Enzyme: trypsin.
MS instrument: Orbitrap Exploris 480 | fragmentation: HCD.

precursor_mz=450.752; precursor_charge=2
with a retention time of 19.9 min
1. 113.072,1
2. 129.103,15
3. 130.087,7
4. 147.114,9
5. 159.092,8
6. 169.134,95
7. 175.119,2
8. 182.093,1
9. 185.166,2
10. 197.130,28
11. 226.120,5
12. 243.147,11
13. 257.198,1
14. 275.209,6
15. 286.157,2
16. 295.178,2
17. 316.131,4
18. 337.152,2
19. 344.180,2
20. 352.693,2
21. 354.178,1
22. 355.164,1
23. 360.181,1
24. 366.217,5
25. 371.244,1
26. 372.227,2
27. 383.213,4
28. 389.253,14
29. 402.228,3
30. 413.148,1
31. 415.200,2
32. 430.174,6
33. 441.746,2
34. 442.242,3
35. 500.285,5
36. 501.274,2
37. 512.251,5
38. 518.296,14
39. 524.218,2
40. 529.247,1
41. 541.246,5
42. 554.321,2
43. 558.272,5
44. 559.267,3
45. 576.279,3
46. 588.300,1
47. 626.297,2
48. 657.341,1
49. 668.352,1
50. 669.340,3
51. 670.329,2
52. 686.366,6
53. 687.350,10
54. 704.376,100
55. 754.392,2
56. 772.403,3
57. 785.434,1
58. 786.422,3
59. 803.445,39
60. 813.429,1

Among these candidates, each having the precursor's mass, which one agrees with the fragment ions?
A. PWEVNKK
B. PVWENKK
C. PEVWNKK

B
Number of matched b and y ions: 8 for A, 13 for B and 8 for C.

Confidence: confident
Marked peaks: 147.114: y1, 275.209: y2, 389.253: y3, 518.296: y4, 704.376: y5, 352.693: y5(2+), 803.445: y6, 402.228: y6(2+), 197.130: b2, 383.213: b3, 512.251: b4, 626.297: b5, 754.392: b6, 129.103: y1-H2O, 130.087: y1-NH3, 257.198: y2-H2O, 371.244: y3-H2O, 372.227: y3-NH3, 500.285: y4-H2O, 501.274: y4-NH3, 686.366: y5-H2O, 687.350: y5-NH3, 344.180: y5-NH3(2+), 785.434: y6-H2O, 786.422: y6-NH3, 169.134: a2, 441.746: precursor-H2O(2+), 442.242: precursor-NH3(2+), 243.147: int NK, 286.157: int VW, 316.131: int WE, 415.200: int VWE, 430.174: int WEN, 529.247: int VWEN, 558.272: int WENK, 159.092: W immonium